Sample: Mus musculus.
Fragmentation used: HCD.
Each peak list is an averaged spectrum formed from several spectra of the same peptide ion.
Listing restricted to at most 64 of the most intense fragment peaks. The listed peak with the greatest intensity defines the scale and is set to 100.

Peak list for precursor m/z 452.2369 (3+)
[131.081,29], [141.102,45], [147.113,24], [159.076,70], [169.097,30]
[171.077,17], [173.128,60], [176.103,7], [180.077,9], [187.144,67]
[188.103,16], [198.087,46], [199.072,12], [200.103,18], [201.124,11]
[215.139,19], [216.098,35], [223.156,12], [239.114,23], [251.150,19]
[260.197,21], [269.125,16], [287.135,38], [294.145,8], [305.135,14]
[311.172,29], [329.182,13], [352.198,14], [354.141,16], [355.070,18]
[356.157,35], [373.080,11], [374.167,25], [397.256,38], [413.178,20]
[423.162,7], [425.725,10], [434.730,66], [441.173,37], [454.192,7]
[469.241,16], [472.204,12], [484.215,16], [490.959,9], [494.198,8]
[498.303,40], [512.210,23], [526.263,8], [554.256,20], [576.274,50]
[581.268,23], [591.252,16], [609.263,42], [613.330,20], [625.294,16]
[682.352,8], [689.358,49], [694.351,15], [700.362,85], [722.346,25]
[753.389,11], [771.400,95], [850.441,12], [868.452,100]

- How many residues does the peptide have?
  Its length is 13 residues.

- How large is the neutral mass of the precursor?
  Multiplying (m/z − 1.00728) by 3 gives a neutral mass of 1353.689 Da.

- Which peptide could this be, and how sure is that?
  SAQSLPASDTHLK
Conf.: near certain

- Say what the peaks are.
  [(147.113, "y1"), (260.197, "y2"), (397.256, "y3"), (498.303, "y4"), (613.330, "y5"), (700.362, "y6"), (771.400, "y7"), (868.452, "y8"), (434.730, "y8²⁺"), (159.076, "b2"), (287.135, "b3"), (374.167, "b4"), (682.352, "y6-H2O"), (753.389, "y7-H2O"), (850.441, "y8-H2O"), (425.725, "y8-H2O²⁺"), (269.125, "b3-H2O"), (356.157, "b4-H2O"), (469.241, "b5-H2O"), (131.081, "a2"), (141.102, "internal PA-CO"), (169.097, "internal PA"), (173.128, "internal SL-CO"), (188.103, "internal QS-CO"), (198.087, "internal QS-H2O"), (200.103, "internal AQ"), (201.124, "internal SL"), (216.098, "internal QS"), (223.156, "internal HL-CO"), (239.114, "internal TH"), (251.150, "internal HL"), (311.172, "internal QSL-H2O"), (329.182, "internal QSL"), (352.198, "internal THL"), (354.141, "internal DTH"), (441.173, "internal SDTH"), (472.204, "internal PASDT"), (609.263, "internal PASDTH")]

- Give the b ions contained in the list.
  b2, b3 and b4.

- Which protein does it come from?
  Pregnancy zone protein (Pzp, Q61838), residues 573 to 585.

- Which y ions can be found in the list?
  y1, y2, y3, y4, y5, y6, y7 and y8.

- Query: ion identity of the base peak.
  For m/z 868.452, the assignment is y8: the last 8 residues (PASDTHLK), charge 1+.